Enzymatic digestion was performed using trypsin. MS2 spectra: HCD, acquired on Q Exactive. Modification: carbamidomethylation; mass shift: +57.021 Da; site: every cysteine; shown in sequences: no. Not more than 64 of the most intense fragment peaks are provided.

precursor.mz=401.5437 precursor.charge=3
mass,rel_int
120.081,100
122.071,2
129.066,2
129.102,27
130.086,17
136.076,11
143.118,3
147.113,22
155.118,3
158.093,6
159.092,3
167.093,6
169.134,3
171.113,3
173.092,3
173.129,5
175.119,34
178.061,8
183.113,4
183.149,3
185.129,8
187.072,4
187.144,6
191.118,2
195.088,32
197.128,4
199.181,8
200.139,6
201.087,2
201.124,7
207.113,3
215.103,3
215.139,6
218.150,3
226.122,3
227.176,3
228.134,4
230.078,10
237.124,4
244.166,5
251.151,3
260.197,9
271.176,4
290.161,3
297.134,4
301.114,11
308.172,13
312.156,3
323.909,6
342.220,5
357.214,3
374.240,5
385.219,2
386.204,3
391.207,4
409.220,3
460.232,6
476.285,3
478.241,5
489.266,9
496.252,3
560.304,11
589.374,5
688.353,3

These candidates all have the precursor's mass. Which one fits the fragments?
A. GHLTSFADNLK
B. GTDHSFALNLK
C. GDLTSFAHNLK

The answer is A, GHLTSFADNLK.

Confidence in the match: secure
Fragment annotation: 147.113 = y1; 260.197 = y2; 374.240 = y3; 489.266 = y4; 560.304 = y5; 195.088 = b2; 308.172 = b3; 409.220 = b4; 496.252 = b5; 129.102 = y1-18; 130.086 = y1-17; 357.214 = y3-17; 290.161 = b3-18; 391.207 = b4-18; 478.241 = b5-18; 167.093 = a2; 187.072 = AD internal; 187.144 = LT-28 internal; 197.128 = LT-18 internal; 200.139 = NL-28 internal; 215.139 = LT internal; 228.134 = NL internal; 230.078 = DN internal; 251.151 = HL internal; 301.114 = ADN internal; 120.081 = F immonium